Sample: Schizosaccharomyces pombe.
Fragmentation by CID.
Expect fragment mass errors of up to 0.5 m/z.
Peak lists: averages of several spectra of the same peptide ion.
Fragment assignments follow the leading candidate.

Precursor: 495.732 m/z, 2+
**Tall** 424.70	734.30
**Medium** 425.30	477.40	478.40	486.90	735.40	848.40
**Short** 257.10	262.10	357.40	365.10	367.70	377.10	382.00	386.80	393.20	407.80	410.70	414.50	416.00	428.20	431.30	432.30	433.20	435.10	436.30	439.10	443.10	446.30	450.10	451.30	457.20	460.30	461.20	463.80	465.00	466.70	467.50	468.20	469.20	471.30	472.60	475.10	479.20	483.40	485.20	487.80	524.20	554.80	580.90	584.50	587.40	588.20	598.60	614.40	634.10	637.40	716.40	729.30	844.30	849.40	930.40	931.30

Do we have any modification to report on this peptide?
Yes, record oxidation on M6.

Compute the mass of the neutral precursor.
989.449 Da, the result of (m/z minus 1.00728) times 2.

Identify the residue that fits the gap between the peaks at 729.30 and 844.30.
The peaks are 115.00 apart, matching aspartate (D) with residue mass 115.03.

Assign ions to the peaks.
734.30 (y6), 424.70 (y7(2+)), 848.40 (y7), 486.90 (p-18(2+)), 735.40 (y6+i), 460.30 (y8(2+)), 257.10 (b3), 849.40 (y7+i), 262.10 (y2), 377.10 (y3), 729.30 (b7), 524.20 (y4), 614.40 (b6), 844.30 (b8), 716.40 (y6-18)

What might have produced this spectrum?
AANPLM[Oxidation]DDK
Probability: 0.99
Not ruled out: nothing close

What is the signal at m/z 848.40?
That's y7 at m/z 848.40, in other words the last 7 residues (NPLMDDK), charge 1+.

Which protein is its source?
ER membrane protein complex subunit 3 (SPBC1711.03, Q9P787), residues 99 to 107.

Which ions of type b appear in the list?
b3, b6, b7 and b8.

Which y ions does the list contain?
y2, y3, y4, y6, y7 and y8.